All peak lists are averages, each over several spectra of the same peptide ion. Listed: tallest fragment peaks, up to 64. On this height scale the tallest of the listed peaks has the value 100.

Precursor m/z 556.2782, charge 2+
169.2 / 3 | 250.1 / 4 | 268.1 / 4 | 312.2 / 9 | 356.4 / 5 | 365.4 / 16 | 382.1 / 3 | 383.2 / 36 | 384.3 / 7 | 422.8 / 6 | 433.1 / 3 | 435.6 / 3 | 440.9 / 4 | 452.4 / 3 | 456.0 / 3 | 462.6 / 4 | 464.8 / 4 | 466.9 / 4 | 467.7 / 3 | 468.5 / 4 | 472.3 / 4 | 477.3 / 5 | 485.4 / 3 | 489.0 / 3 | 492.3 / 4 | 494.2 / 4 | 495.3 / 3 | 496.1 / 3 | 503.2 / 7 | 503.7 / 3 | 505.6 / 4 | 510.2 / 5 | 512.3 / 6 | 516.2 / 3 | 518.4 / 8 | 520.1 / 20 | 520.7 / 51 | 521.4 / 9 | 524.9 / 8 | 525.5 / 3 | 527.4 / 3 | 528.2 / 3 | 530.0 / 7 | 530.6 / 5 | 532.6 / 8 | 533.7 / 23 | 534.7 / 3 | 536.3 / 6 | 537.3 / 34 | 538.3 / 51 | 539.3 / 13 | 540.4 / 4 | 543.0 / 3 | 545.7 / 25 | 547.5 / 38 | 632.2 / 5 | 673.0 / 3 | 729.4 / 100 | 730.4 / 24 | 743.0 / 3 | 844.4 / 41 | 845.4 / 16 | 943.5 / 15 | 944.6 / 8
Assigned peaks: y4 (518.4); y6 +PN (729.4); y6 2+ (365.4); y7 +D (844.4); y8 +V (943.5); y8 2+ (472.3); y9 2+ +P (520.7); b2 +AP (169.2); b3 +V (268.1); b4 +D (383.2); b3-H2O (250.1); precursor-H2O 2+ (547.5); b4 isotope (384.3); y6 isotope (730.4); y7 isotope (845.4); y8 isotope (944.6)
Suggested sequence: APVDPNSQQR (99%)
Modifications: none
Molecular formula: C45H74N16O17
Backbone bonds with an ion: 5 of 9
From protein: Uncharacterized RING finger protein P32A8.03c (SPAP32A8.03c, Q9C1X4)
Protein positions: 438-447
Order not fixed by the main ion series: P5-N6, S7-R10

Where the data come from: organism=Schizosaccharomyces pombe. Peptides were fragmented with CID. Expect fragment mass errors of up to 0.5 m/z.